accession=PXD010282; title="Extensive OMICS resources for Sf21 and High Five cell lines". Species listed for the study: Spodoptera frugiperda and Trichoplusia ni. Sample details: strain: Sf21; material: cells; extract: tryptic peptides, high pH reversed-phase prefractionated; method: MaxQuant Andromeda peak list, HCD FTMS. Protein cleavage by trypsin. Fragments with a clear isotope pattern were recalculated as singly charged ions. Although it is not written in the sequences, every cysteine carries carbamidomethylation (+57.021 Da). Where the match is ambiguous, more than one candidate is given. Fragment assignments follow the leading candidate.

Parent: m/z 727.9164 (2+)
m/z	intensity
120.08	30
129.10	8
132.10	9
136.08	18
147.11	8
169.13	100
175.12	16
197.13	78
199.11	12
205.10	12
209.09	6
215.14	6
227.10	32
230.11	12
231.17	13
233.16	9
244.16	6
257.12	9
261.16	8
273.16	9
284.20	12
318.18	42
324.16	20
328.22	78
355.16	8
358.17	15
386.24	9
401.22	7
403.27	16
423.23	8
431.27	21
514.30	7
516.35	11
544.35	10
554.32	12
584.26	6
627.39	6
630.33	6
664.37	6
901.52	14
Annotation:
328.22 → y3
318.18 → b3
120.08 → F immonium
431.27 → b4
324.16 → internal-PEP
403.27 → a4
358.17 → internal-TQQ
901.52 → b8
231.17 → y2
284.20 → internal-GLL
554.32 → y5
205.10 → b2
516.35 → a5
544.35 → b5
132.10 → y1
355.16 → internal-QPE
423.23 → internal-PEPV
664.37 → y6-H2O
627.39 → b6-H2O
Leading candidate: FGLLLTQQPEPVL
Probability correct: 0.99
PTMs: none
Elemental formula: C69H111N15O19
Theoretical neutral mass: 1453.8181 Da
Mass error: +0.1 ppm
Bond coverage: 8 of 12
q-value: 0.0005